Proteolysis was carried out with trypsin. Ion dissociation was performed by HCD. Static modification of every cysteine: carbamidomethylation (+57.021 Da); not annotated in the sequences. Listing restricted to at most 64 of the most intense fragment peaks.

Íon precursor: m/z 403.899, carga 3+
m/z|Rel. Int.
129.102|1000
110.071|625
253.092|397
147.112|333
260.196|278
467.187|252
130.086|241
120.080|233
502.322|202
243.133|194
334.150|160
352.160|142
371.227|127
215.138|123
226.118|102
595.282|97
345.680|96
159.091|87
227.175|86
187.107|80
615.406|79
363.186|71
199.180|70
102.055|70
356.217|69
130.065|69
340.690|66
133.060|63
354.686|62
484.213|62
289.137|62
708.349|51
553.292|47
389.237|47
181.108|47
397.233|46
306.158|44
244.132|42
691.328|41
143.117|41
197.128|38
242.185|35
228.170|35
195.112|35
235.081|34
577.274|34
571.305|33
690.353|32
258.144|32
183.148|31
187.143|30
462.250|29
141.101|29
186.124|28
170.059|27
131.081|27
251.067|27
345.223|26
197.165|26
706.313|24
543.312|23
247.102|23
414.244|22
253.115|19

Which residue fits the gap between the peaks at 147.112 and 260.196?
Measured gap 113.084 versus residue mass 113.084: a match to leucine or isoleucine (L/I).

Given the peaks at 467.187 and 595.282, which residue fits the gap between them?
The two peaks differ by 128.095; this matches lysine (K), residue mass 128.095.

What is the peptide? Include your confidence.
HDVDKLLEIK
Certainty: 0.99

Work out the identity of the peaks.
y1 +K 147.112 | y2 +I 260.196 | y3 +E 389.237 | y4 +L 502.322 | y5 +L 615.406 | b2 +HD 253.092 | b3 +V 352.160 | b4 +D 467.187 | b5 +K 595.282 | b6(2+) +L 354.686 | y1-H2O 129.102 | y1-NH3 130.086 | y2-H2O 242.185 | y3-H2O 371.227 | b2-H2O 235.081 | b3-H2O 334.150 | b5-H2O 577.274 | b5-H2O(2+) 289.137 | b6-H2O 690.353 | b6-H2O(2+) 345.680 | int(LL-CO) 199.180 | int(LE-CO) 215.138 | int(LL) 227.175 | int(LE) 243.133 | int(LLE) 356.217 | imm(E) 102.055 | imm(H) 110.071

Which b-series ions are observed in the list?
b2, b3, b4, b5 and b6.